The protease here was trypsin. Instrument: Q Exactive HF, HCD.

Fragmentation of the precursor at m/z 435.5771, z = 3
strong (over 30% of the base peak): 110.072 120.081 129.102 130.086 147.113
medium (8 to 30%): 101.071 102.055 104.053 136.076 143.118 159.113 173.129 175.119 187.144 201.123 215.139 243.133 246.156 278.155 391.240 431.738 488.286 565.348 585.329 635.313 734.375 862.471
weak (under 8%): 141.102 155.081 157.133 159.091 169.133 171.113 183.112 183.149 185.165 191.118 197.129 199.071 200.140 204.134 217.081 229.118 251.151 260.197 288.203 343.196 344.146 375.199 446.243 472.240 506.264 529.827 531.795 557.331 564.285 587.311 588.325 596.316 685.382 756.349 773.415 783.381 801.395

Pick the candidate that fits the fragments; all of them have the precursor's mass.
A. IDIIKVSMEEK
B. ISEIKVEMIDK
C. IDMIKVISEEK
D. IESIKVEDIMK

The answer is D. Ion types: b and y; matched: 3 for A, 9 for B, 3 for C and 12 for D.

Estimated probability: 99%
Ion assignments: 102.055 [imm E], 104.053 [imm M], 129.102 [y1-H2O], 130.086 [y1-NH3], 147.113 [y1], 215.139 [a2], 243.133 [b2], 278.155 [y2], 344.146 [internal VED], 391.240 [y3], 431.738 [y7^2+], 472.240 [internal KVED], 488.286 [y8^2+], 506.264 [y4], 531.795 [y9^2+], 587.311 [y10-H2O^2+], 596.316 [y10^2+], 635.313 [y5], 734.375 [y6], 862.471 [y7]